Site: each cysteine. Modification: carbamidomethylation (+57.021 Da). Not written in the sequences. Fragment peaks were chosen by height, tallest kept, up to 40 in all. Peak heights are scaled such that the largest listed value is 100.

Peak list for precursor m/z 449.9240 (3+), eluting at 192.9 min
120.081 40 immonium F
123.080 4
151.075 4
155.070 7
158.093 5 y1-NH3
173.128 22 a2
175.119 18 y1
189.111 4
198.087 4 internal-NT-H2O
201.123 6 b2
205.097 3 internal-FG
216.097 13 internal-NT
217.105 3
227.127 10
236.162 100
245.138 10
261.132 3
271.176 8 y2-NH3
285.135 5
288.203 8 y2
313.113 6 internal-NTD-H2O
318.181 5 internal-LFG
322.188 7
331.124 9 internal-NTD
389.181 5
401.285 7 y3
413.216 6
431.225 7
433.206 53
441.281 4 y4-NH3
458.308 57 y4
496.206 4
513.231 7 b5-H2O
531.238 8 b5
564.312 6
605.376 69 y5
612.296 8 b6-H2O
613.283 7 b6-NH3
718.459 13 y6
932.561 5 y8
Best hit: SLNTDVLFGLLR
How sure: 99%
Chemical formula: C61H102N16O18
Precursor neutral mass: 1346.750 Da

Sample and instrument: Sample source (organism): Homo sapiens. The sample: run type: fraction series; strain: HEK293; material: cells; dose: 250 µg peptide; fraction: 04. Digestion of the proteins employed trypsin. These are HCD spectra.